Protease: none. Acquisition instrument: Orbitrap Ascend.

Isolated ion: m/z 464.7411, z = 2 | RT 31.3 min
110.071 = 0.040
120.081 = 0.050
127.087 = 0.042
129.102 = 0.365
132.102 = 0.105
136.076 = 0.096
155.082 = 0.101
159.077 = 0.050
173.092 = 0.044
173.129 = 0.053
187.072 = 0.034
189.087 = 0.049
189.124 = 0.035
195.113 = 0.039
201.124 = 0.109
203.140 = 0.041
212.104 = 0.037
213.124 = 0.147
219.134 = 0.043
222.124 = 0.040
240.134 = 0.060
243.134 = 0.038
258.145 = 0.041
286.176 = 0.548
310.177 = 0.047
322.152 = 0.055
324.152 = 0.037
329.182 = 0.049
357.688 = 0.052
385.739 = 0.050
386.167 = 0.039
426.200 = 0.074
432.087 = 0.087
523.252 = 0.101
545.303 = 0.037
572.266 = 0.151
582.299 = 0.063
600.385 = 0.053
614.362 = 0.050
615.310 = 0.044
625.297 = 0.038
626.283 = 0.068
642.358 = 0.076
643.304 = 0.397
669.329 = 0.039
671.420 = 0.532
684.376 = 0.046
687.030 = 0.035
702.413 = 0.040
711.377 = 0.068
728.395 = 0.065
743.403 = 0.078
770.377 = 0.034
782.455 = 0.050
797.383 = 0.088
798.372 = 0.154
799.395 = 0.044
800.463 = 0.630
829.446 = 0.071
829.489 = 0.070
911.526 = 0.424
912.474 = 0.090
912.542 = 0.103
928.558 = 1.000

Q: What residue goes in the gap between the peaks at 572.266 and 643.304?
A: The spacing of 71.038 matches alanine (A), whose residue mass is 71.037.

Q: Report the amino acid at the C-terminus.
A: L/I = leucine or isoleucine.

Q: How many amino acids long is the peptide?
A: 9 amino acid residues.

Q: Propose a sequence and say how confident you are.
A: KEAQDAPGL
Assignment confidence: very high
Other possibilities: none found

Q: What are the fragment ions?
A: 132.102 = y1, 189.124 = y2, 240.134 = b2-H2O, 258.145 = b2, 286.176 = y3, 329.182 = b3, 386.167 = internal AQDA, 572.266 = b5, 615.310 = a6, 625.297 = b6-H2O, 626.283 = b6-NH3, 643.304 = b6, 797.383 = b8

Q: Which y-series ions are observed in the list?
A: y1, y2 and y3.

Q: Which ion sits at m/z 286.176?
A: Ion: y3. m/z: 286.176. Corresponds to the last 3 residues (PGL), charge 1+.

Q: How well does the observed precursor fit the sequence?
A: Error in ppm: +1.6 (calculated m/z 464.7404).